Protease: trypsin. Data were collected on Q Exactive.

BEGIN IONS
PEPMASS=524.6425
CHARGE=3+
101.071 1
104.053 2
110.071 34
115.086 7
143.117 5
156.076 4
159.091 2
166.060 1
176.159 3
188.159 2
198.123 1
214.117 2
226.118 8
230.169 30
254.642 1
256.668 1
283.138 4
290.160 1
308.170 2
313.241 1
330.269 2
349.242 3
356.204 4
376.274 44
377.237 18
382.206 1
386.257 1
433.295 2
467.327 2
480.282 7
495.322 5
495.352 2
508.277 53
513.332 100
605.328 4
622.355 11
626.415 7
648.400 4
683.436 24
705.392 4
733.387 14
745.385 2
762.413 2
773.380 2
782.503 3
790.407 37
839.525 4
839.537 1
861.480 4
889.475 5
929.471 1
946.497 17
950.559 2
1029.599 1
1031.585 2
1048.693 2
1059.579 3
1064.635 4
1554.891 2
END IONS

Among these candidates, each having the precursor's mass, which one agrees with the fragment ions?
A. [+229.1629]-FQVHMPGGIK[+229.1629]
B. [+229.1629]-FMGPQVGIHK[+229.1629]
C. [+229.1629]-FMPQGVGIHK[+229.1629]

Which one? C, [+229.1629]-FMPQGVGIHK[+229.1629].

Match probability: 99%
Assignments: y2 (513.332); b2 (508.277); y1 (376.274); b5 (790.407); Imm-H (110.071); tag ion (230.169); y4 (683.436); b1 (377.237); b7 (946.497); b4 (733.387); internal-PQ (226.118); y3 (626.415); a2 (480.282); b6 (889.475); y2-18 (495.322); y6 (839.525); y8 (1064.635); a6 (861.480); internal-PQG (283.138); b3 (605.328); a4 (705.392); a1 (349.242); y5 (782.503); b8 (1059.579); Imm-M (104.053); a5 (762.413); internal-GVG (214.117); a8 (1031.585); b5-17 (773.380); y7-17 (950.559); internal-GIH (308.170); b7-17 (929.471); Imm-Q (101.071); internal-PQGV (382.206); internal-PQ-28 (198.123)